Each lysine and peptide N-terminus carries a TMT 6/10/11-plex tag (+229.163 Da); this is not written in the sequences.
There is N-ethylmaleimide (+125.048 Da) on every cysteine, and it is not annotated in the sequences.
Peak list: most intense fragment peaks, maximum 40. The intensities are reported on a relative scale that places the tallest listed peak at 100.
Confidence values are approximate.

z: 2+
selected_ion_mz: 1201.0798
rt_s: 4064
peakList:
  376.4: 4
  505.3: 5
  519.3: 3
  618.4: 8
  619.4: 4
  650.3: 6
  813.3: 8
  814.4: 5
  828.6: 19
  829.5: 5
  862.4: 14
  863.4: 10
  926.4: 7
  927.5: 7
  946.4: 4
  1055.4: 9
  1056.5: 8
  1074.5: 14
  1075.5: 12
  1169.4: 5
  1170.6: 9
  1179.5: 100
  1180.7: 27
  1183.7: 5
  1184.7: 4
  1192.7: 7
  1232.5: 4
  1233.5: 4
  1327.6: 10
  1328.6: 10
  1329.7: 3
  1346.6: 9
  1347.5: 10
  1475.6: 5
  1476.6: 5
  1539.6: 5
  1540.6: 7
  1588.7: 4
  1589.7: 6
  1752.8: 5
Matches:
1) ASMMYLENGTPDTAAMALER (fairly high, 90%)
Modified residues: only the fixed ones | Calculated mass: 2400.1326 Da | Error: +5.2 ppm | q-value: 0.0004 | Source protein: Gamma-soluble NSF attachment protein (Napg, Q9CWZ7) | Residues: 101-120 | Organism: Mus musculus | Precursor neutral mass: 2400.145 Da
What each peak is: 862.4: y8 | 1074.5: y10 | 1075.5: y10+i | 1328.6: y13-H2O | 1327.6: b10 | 863.4: y8+i | 1055.4: b7 | 1346.6: y13 | 813.3: b5 | 926.4: b6 | 650.3: b4 | 1476.6: y14+i | 1475.6: y14 | 1169.4: b8 | 1539.6: b12 | 814.4: b5+i | 1232.5: y12 | 1588.7: y15 | 519.3: b3

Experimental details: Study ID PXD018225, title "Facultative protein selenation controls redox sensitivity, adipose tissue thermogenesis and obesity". Sample origin: Mus musculus. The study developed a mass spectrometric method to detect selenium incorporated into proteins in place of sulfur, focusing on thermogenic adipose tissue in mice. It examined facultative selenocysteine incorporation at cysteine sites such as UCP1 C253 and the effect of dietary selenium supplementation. The proteins had been digested by trypsin. Recorded with CID fragmentation (instrument: LTQ Orbitrap Velos). Fragment tolerance: 0.5 m/z.